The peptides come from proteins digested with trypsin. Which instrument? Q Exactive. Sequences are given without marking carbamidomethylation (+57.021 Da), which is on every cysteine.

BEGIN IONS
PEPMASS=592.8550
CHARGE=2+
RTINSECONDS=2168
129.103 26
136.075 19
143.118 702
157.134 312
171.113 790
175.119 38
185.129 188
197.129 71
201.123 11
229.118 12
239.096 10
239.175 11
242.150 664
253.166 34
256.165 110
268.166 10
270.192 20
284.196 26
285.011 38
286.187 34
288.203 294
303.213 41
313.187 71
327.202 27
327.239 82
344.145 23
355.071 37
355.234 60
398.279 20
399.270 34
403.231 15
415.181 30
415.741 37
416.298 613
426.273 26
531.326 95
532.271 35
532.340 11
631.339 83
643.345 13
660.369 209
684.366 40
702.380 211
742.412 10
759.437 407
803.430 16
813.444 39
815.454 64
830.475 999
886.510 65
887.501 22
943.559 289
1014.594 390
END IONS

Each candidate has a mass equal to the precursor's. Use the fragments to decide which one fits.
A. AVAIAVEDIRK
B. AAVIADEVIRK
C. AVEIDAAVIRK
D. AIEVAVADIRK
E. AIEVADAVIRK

AVAIAVEDIRK (A). How many b and y ions match? 13 for A, 9 for B, 4 for C, 4 for D and 3 for E.

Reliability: almost certain
Annotation:
129.103: y1-H2O
143.118: a2
157.134: internal-AI-CO
171.113: b2
185.129: internal-AI
201.123: internal-VE-CO
229.118: internal-VE
242.150: b3
256.165: internal-AIA
270.192: internal-IR
284.196: internal-VAI
286.187: y2-NH3
303.213: y2
327.239: a4
344.145: internal-VED
355.234: b4
398.279: a5
399.270: y3-NH3
415.181: internal-AVED
415.741: y7²⁺
416.298: y3
426.273: b5
531.326: y4
643.345: y5-NH3
660.369: y5
742.412: y6-NH3
759.437: y6
813.444: y7-NH3
830.475: y7
943.559: y8
1014.594: y9